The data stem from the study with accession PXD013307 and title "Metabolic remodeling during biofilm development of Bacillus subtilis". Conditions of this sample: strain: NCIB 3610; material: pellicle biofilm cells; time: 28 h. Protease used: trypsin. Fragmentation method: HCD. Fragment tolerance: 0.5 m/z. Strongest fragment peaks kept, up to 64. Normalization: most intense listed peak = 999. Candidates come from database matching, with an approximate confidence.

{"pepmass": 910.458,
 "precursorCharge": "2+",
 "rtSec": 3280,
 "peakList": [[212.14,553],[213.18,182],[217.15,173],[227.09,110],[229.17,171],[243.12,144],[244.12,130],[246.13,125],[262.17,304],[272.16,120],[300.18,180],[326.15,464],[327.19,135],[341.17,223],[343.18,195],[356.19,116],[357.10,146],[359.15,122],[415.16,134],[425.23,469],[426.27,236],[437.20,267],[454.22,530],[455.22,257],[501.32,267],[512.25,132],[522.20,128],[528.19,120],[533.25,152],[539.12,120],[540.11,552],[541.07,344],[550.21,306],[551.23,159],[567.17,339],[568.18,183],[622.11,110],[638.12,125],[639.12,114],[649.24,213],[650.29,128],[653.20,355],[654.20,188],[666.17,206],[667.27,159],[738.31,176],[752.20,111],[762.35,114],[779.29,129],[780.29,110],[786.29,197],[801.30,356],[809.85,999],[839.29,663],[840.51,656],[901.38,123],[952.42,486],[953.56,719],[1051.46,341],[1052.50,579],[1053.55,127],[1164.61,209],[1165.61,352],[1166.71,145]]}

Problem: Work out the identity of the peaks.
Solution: 262.17 is y2, 272.16 is a3, 300.18 is b3, 425.23 is y3, 528.19 is b5, 540.11 is y4, 638.12 is b6-H2O, 653.20 is y5, 654.20 is y5 M+1, 809.85 is y13++, 839.29 is y6, 901.38 is precursor-H2O++, 952.42 is y7, 1051.46 is y8, 1164.61 is y9

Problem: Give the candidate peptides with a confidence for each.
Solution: MAPNNQLVIWLDYDK (confidence 99%)

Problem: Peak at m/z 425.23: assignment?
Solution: Assignment for m/z 425.23: y3, i.e. the last 3 residues (YDK), charge 1+.